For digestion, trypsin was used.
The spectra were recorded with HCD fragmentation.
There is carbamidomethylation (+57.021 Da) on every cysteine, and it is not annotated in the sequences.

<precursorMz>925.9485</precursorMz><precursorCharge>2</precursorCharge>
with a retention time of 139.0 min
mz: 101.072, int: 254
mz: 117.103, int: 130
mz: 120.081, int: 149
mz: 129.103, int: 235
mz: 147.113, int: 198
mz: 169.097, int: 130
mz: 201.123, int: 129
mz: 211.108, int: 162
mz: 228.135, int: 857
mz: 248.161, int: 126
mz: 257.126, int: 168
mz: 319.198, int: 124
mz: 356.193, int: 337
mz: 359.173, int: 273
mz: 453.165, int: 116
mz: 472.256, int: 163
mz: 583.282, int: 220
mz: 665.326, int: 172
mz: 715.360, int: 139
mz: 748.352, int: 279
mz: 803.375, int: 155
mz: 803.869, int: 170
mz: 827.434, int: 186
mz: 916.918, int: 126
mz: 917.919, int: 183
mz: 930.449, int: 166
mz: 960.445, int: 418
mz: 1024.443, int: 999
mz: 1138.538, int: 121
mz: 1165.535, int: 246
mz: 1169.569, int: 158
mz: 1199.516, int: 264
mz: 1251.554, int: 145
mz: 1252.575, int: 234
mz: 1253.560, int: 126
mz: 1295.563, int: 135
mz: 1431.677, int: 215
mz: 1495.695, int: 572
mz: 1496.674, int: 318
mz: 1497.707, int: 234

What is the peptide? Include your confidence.
VQQPFNLPM[Oxidation]DSCVATK - secure, 99%

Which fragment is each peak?
1024.443,y(9)
228.135,b(2)
1495.695,y(13)
960.445,y(9)-64
356.193,b(3)
748.352,y(13)^2
359.173,int. PFN
101.072,Q immonium
129.103,y(1)-18
583.282,b(5)-17
147.113,y(1)
827.434,b(7)
665.326,y(6)
803.869,y(14)-17^2
257.126,int. QQ
472.256,int. PFNL
211.108,b(2)-17
803.375,y(14)-18^2
120.081,F immonium
248.161,y(2)
319.198,y(3)

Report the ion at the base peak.
The ion y(9) accounts for m/z 1024.443: the last 9 residues (PMDSCVATK), charge 1+.